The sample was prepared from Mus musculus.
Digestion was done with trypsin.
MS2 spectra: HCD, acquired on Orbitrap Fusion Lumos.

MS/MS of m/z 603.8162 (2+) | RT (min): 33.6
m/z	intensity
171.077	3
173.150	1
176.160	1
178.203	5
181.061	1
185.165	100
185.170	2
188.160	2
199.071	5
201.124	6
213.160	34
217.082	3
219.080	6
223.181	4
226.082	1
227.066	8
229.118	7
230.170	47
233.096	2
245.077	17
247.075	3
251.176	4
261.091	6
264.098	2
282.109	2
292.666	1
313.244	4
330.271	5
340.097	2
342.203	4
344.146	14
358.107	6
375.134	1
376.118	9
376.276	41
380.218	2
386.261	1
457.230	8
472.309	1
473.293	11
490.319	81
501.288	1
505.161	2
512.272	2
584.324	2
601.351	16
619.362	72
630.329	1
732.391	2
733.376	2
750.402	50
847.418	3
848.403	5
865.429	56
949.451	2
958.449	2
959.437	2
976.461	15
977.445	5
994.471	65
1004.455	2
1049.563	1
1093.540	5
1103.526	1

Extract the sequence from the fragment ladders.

Precursor record: m/z 603.8162 | charge 2+ | neutral mass 1205.618 Da.

Beginning at water plus a proton (19.018), read the y ions from the C-terminus:
y1 376.276: +357.258 = K(+229.16)
y2 490.319: +114.043 = N
y3 619.362: +129.043 = E
y4 750.402: +131.040 = M
y5 865.429: +115.027 = D
y6 994.471: +129.042 = E
y7 1093.540: +99.069 = V
Interval from the last y ion to the full peptide (MH+): 113.09 = L/I

b series, read from the N-terminus, beginning at a proton (1.007):
b2 213.160: +212.153 = a gap (could be L/I + V, in either order)
b3 342.203: +129.043 = E
b4 457.230: +115.027 = D

The assignment is LVEDMENK[TMT6plex], and calculation gives its mass as 1205.616 Da. The steps do not tell L from I, so the letters chosen there are not shown by the ladders.

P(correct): 99%
Peak annotations: a2 at 185.17, VE-CO internal at 201.12, b2 at 213.16, ED-CO internal at 217.08, DM-CO internal at 219.08, ED-H2O internal at 227.07, VE internal at 229.12, tag ion at 230.17, ME-CO internal at 233.10, ED internal at 245.08, DM internal at 247.08, ME internal at 261.09, b3 at 342.20, VED internal at 344.15, EDM-H2O internal at 358.11, MEN internal at 375.13, EDM internal at 376.12, y1 at 376.28, b4 at 457.23, y2-H2O at 472.31, y2-NH3 at 473.29, y2 at 490.32, EDME internal at 505.16, y3-H2O at 601.35, y3 at 619.36, y4-H2O at 732.39, y4-NH3 at 733.38, y4 at 750.40, y5-H2O at 847.42, y5-NH3 at 848.40, y5 at 865.43, y6-H2O at 976.46, y6-NH3 at 977.45, y6 at 994.47, y7 at 1093.54